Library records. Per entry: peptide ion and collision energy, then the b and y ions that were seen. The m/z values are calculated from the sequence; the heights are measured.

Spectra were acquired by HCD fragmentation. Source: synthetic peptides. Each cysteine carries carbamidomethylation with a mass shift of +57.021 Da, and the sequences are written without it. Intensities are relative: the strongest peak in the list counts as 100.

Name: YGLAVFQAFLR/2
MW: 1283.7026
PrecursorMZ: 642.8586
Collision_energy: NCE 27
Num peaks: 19
175.12 5 y1
221.09 20 b2
288.20 5 y2
334.18 35 b3
405.21 28 b4
435.27 7 y3
440.76 2 y7^2
504.28 12 b5
506.31 15 y4
532.82 4 y9^2
634.37 27 y5
651.35 2 b6
779.41 1 b7
781.44 100 y6
850.45 1 b8
880.50 59 y7
951.54 49 y8
1064.63 5 y9
1121.65 9 y10

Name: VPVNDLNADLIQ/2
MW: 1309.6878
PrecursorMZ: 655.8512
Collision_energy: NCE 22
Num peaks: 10
147.08 100 y1
260.16 31 y2
373.24 2 y3
488.27 1 y4
638.35 3 b6
752.39 3 b7
823.43 4 b8
938.46 31 b9
1051.54 76 b10
1164.63 80 b11

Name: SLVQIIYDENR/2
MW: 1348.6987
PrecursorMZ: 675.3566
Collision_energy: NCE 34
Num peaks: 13
175.12 10 y1
201.12 63 b2
289.16 18 y2
300.19 18 b3
418.20 33 y3
428.25 15 b4
533.23 19 y4
541.33 4 b5
696.29 61 y5
809.38 100 y6
922.46 76 y7
1050.52 40 y8
1149.59 25 y9

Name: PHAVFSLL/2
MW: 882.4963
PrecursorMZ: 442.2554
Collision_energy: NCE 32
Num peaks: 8
132.10 100 y1
235.12 83 b2
245.19 14 y2
306.16 36 b3
405.22 47 b4
552.29 24 b5
639.32 55 b6
752.41 9 b7

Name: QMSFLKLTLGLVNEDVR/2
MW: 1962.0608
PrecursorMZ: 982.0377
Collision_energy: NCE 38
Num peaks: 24
175.12 22 y1
260.11 21 b2
274.19 100 y2
347.14 17 b3
389.21 10 y3
451.24 2 y8^2
494.21 6 b4
518.26 3 y4
607.29 3 b5
632.30 8 y5
678.90 2 y12^2
731.37 10 y6
844.45 7 y7
845.45 1 b15^2
848.47 4 b7
901.47 39 y8
949.52 1 b8
1014.56 30 y9
1115.61 61 y10
1228.69 56 y11
1356.78 31 y12
1469.87 10 y13
1616.94 2 y14
1703.97 3 y15

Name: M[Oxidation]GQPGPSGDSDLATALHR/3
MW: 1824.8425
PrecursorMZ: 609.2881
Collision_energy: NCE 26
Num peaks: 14
175.12 2 y1
205.06 5 b2
333.12 23 b3
425.26 1 y3
496.30 2 y4
578.29 1 y11^2
597.35 5 y5
668.38 4 y6
670.33 7 y13^2
698.84 5 y14^2
747.37 100 y15^2
781.47 2 y7
983.53 2 y9
1045.39 2 b11

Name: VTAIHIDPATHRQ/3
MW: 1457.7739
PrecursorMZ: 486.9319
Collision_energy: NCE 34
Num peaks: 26
147.08 6 y1
201.12 16 b2
220.62 5 y3^2
271.15 5 y4^2
272.16 4 b3
303.18 8 y2
306.66 3 y5^2
355.19 38 y6^2
375.71 2 b7^2
412.70 3 y7^2
424.24 5 b8^2
440.24 20 y3
469.25 4 y8^2
522.30 7 b5
537.78 47 y9^2
541.28 37 y4
594.32 9 y10^2
612.32 17 y5
629.84 10 y11^2
635.39 1 b6
680.36 18 y12^2
709.37 100 y6
750.41 11 b7
824.40 31 y7
937.48 17 y8
1074.54 5 y9